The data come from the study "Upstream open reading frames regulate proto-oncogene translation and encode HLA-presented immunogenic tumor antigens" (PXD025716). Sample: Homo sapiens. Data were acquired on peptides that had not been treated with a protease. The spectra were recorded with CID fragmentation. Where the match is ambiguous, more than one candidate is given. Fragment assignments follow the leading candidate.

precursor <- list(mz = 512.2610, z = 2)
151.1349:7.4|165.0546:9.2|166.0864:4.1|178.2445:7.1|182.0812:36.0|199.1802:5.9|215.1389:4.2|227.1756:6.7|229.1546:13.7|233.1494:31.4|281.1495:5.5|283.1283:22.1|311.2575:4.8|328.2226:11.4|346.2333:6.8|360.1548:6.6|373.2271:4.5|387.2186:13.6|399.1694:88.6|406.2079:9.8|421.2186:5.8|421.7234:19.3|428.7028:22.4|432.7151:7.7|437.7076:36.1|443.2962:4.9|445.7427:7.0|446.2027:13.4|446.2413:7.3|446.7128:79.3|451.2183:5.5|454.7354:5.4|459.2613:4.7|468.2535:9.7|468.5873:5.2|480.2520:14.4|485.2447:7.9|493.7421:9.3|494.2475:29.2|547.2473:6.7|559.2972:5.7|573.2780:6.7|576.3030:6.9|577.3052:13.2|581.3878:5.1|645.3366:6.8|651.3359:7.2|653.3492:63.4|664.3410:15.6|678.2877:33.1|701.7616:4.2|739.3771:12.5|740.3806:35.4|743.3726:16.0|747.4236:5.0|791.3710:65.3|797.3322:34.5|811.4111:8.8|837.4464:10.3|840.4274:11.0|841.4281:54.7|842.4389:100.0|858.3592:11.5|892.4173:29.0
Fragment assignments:
446.7128 b8++
791.3710 b7
437.7076 b8-H2O++
678.2877 b6
233.1494 y2
892.4173 b8
446.2027 b4
328.2226 y3-H2O
446.2413 y8-H2O++ isotope
445.7427 y8-H2O++
346.2333 y3
547.2473 b5
459.2613 y4-H2O
215.1389 y2-H2O
Rank 1: DRSSTMLTL (confident)
Elemental formula: C41H74N12O16S
Bond coverage: 5 of 8
From protein: Inactive histone-lysine N-methyltransferase 2E (KMT2E, Q8IZD2)
Protein positions: 971-979
Organism: Homo sapiens
Order not fixed by the main ion series: D1-S4